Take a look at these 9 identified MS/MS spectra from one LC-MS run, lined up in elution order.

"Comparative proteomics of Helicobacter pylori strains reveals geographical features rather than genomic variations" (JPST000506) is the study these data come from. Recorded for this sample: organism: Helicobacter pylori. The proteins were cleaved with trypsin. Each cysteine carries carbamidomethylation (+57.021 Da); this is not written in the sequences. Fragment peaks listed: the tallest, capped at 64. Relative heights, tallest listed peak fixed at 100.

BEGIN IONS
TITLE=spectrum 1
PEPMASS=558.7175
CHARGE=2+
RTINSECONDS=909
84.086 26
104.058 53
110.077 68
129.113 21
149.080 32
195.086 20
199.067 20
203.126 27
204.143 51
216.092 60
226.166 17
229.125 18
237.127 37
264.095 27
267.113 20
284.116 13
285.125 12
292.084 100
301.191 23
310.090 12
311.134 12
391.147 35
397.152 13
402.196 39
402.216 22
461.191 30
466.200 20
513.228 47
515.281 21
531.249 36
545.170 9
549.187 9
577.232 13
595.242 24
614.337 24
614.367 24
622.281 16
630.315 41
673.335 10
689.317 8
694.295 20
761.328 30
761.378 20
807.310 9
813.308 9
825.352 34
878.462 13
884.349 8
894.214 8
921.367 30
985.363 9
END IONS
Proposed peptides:
1) MCMVEM[Oxidation]DGK [0.99]
Modified residues: oxidation on M6 | Formula: C42H73N11O16S4 | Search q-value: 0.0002 | Order not fixed by the main ion series: M6-K9
Interpreted peaks:
b2+	292.084
y4+	466.200
y5-H2O+	577.232
y5+	595.242
y6-CH4SO+	630.315
y6+	694.295
y7+	825.352
y8+	985.363

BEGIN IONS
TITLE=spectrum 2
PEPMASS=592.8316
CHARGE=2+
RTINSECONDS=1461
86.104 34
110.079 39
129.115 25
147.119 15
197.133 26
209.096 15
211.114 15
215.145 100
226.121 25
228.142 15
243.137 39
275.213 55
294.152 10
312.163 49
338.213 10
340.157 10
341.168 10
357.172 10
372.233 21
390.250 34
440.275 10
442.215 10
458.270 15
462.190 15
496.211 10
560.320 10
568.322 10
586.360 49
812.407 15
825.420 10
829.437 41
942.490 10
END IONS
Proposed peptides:
1) ELLNEPVDKK [0.90]
Modified residues: none | Formula: C52H89N13O18 | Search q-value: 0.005 | Order not fixed by the main ion series: E1-L2, N4-E5, P6-D8
Interpreted peaks:
b2+	243.137
y2+	275.213
b3-H2O+	338.213
y5+	586.360
y7-NH3+	812.407
y7+	829.437

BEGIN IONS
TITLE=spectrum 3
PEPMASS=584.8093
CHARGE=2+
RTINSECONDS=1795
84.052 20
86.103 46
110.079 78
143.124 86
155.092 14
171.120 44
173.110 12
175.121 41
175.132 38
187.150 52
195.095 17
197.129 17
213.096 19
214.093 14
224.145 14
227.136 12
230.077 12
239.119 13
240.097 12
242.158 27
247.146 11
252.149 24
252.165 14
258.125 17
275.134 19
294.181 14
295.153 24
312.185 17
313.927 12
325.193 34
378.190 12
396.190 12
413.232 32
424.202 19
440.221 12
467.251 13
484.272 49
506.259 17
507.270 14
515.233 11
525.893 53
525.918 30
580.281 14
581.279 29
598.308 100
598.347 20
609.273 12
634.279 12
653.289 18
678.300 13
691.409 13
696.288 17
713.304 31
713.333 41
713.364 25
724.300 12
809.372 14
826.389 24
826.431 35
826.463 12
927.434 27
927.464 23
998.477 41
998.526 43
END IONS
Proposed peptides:
1) GIATLDNATHR [0.99]
Modified residues: none | Formula: C48H81N17O17 | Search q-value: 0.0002 | Order not fixed by the main ion series: G1-I2
Interpreted peaks:
y1+	175.121
b3-H2O+	224.145
y2-NH3+	295.153
y2+	312.185
b4-H2O+	325.193
y3+	413.232
internal NATH	424.202
y4+	484.272
y5-NH3+	581.279
y5+	598.308
y6+	713.333
y7+	826.431
y8+	927.464
y9+	998.526

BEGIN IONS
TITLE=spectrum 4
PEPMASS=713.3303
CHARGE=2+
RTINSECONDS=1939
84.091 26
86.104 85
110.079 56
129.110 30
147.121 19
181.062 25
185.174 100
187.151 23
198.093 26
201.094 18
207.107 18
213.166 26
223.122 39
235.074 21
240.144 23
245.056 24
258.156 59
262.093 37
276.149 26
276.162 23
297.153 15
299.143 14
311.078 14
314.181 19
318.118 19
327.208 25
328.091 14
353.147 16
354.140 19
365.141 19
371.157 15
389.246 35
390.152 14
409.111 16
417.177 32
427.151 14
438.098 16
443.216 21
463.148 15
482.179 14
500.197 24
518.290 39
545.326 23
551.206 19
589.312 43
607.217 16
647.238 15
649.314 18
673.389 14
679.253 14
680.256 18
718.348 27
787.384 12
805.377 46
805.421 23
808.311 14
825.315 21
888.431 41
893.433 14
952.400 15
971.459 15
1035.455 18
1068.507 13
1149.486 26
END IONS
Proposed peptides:
1) IVNM[Oxidation]M[Oxidation]SEAEIEK [0.90]
Modified residues: oxidation on M4 and oxidation on M5 | Formula: C58H100N14O23S2 | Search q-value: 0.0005 | Order not fixed by the main ion series: I1-V2, M4-A8, E11-K12
Interpreted peaks:
b2+	213.166
y2+	276.162
b3+	327.208
y3+	389.246
y4+	518.290
y7-H2O+	787.384

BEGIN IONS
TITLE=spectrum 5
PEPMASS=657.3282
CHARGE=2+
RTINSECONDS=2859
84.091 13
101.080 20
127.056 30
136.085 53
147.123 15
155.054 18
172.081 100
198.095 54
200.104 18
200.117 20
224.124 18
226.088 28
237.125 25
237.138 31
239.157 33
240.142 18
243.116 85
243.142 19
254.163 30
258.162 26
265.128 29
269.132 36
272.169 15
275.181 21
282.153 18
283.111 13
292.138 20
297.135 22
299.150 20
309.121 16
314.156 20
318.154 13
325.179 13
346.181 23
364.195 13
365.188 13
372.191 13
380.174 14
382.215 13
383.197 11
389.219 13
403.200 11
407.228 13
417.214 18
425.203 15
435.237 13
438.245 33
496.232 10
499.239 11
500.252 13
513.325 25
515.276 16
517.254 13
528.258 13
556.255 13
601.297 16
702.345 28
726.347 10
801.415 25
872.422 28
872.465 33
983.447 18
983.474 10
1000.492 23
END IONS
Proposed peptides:
1) GNAAQAVTYYQK [0.90]
Modified residues: none | Formula: C58H88N16O19 | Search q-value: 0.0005 | Order not fixed by the main ion series: G1-A6, Y9-K12
Interpreted peaks:
y4+	601.297
y5+	702.345
y6+	801.415
y8-NH3+	983.474

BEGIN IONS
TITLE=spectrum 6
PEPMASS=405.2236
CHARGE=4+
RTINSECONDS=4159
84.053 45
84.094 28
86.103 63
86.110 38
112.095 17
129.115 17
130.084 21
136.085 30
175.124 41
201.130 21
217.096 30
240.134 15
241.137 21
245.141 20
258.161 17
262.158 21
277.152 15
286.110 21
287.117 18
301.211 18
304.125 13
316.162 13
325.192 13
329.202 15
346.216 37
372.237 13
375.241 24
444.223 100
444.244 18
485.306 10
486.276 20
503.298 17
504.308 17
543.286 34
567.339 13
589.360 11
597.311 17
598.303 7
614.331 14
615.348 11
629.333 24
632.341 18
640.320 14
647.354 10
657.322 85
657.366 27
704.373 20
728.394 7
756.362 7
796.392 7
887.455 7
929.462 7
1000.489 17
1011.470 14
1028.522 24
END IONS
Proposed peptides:
1) TRADVNVASGGLMAQK [0.90]
Modified residues: none | Formula: C66H116N22O23S | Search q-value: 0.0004 | Order not fixed by the main ion series: T1-R2, A3-D4, V7-S9, L12-K16
Interpreted peaks:
Imm-R	129.115
y1-NH3+	130.084
b2+	258.161
b4+	444.223
b5+	543.286
a6+	629.333
y6+	647.354
b6+	657.322
y7+	704.373
b11-NH3+	1011.470
b11+	1028.522

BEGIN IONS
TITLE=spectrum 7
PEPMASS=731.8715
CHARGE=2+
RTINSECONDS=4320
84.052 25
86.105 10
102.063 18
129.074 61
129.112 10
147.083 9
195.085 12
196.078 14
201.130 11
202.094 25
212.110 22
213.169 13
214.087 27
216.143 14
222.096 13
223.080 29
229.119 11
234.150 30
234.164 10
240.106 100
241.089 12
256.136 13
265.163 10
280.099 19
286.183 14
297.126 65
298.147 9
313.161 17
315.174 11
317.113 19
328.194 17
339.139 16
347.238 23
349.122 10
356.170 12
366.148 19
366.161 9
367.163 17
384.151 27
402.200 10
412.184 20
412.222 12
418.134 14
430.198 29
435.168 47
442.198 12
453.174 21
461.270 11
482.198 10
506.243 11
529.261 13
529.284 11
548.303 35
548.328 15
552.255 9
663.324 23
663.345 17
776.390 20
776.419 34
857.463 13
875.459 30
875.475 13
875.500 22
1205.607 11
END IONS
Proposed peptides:
1) EQGSSVVLDSNISK [0.90]
Modified residues: none | Formula: C60H103N17O25 | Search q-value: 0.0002 | Order not fixed by the main ion series: E1-V6, N11-K14
Interpreted peaks:
b4-H2O+	384.151
y4+	461.270
y5+	548.303
y6+	663.324
y7+	776.419
y8-H2O+	857.463
y8+	875.475

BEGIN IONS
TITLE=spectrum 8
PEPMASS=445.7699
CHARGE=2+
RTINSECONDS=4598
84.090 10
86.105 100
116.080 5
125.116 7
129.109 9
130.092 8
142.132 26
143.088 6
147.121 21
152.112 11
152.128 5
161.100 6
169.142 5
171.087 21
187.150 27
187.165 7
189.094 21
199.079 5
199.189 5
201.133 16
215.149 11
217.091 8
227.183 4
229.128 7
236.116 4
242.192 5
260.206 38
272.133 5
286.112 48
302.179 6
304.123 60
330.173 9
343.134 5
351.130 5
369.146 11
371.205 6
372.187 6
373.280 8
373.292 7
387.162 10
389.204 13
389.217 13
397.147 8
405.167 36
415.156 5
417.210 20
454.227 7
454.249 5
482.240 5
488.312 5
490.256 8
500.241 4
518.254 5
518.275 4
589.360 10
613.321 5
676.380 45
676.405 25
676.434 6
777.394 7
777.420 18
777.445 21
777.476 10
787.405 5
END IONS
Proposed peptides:
1) LTSTDILK [0.90]
Modified residues: none | Formula: C39H71N9O14 | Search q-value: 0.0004 | Order not fixed by the main ion series: I6-K8
Interpreted peaks:
b3+	302.179
y3+	373.280
y7++	389.217
y4+	488.312
a5+	490.256
b5-H2O+	500.241
b5+	518.254
y5+	589.360
b6-H2O+	613.321
y6+	676.380
y7+	777.445

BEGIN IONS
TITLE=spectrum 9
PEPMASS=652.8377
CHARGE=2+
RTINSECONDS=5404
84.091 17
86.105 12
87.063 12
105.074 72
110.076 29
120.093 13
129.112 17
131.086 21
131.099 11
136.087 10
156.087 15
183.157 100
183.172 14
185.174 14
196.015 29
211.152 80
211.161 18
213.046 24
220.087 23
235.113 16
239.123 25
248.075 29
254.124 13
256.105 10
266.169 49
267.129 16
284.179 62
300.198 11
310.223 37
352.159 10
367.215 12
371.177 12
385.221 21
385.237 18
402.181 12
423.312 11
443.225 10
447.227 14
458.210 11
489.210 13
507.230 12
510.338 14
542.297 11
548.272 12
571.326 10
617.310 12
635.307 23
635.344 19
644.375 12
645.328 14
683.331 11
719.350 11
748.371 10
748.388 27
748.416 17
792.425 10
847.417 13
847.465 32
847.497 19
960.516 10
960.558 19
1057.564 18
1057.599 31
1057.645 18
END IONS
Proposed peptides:
1) SCPIVLSYTHK [0.99]
Modified residues: only the fixed ones | Formula: C58H93N15O17S | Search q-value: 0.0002 | Order not fixed by the main ion series: S1-C2, S7-Y8, T9-K11
Interpreted peaks:
b2+	248.075
y3-H2O+	367.215
y3+	385.221
b4+	458.210
y5-H2O+	617.310
y5+	635.307
y6+	748.388
y7+	847.465
y8+	960.558
y9+	1057.599